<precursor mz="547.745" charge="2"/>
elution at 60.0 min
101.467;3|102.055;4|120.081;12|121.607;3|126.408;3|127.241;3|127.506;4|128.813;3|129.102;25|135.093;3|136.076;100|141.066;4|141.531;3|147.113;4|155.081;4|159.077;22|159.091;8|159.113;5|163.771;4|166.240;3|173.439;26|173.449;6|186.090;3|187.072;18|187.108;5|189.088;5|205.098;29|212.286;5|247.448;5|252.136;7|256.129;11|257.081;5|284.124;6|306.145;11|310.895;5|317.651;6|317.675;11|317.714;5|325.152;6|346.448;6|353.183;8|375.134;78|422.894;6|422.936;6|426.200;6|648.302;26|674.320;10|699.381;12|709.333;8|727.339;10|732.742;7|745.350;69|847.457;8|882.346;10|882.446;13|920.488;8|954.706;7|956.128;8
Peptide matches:
#1 GEYPPGTSTW - very high
Formula: C50H67N11O17; Calculated monoisotopic mass: 1093.4716 Da; Intensity explained: 47%; Backbone bonds with an ion: 5 of 9; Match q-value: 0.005; Protein: CCR4-NOT transcription complex subunit 7 (CNOT7, Q9UIV1); Residues: 86-95; Observed mass: 1093.475 Da; Order not shown by the fragments: G1-E2, P5-S8
Assignments:
  136.076 Imm-Y
  745.350 y7
  205.098 y1
  648.302 y6
  159.077 a2
  187.072 b2
  306.145 y2
  256.129 int(PGT)
  727.339 y7-H2O
  159.091 Imm-W
  353.183 int(PPGT)
  252.136 int(PPG)
  189.088 int(TS)
  102.055 Imm-E
  155.081 int(PG)

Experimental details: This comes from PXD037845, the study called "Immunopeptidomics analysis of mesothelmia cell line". The analysed material came from Homo sapiens. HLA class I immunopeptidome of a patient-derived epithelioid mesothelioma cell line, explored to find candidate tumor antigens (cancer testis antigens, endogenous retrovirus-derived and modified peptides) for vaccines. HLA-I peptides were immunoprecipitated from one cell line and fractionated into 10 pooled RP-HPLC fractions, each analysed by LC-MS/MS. No protease was used to prepare these peptides. Spectrometer: Orbitrap Fusion.